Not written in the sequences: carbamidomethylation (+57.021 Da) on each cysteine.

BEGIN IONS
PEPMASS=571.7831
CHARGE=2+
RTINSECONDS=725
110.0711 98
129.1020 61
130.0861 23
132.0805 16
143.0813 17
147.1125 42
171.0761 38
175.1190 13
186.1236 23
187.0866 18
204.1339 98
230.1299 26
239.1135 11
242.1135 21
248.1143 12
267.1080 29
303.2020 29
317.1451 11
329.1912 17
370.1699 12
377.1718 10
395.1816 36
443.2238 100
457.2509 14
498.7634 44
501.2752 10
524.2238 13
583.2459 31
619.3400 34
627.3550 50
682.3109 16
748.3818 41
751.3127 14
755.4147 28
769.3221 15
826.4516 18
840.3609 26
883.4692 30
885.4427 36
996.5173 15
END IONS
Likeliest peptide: AWHESSAAVGK - 0.99
Mods: none; Formula: C50H75N15O16; Precursor mass error: +0.0 ppm; Share of listed intensity explained: 66%; Backbone bonds with an ion: 7 of 10; Observed mass: 1141.552 Da; Residues the ladder does not order: A1-W2, S5-A7
Fragment annotation: 443.2238 = y9(2+); 110.0711 = imm(H); 204.1339 = y2; 129.1020 = y1-H2O; 147.1125 = y1; 748.3818 = y8; 395.1816 = b3; 885.4427 = y9; 619.3400 = y7; 303.2020 = y3; 267.1080 = int HE; 230.1299 = a2; 840.3609 = b8; 130.0861 = y1-NH3; 186.1236 = y2-H2O; 143.0813 = int AA; 769.3221 = b7; 751.3127 = b7-H2O; 524.2238 = b4; 317.1451 = int SSAA; 239.1135 = int HE-CO; 377.1718 = b3-H2O

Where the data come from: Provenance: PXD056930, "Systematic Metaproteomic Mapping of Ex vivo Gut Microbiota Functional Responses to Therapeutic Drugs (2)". Recorded for this sample: organism: human gut metagenome; material: feces (ex vivo cultured gut microbiota). Proteins were proteolysed with trypsin. Which instrument and fragmentation? Orbitrap Exploris 480 and HCD.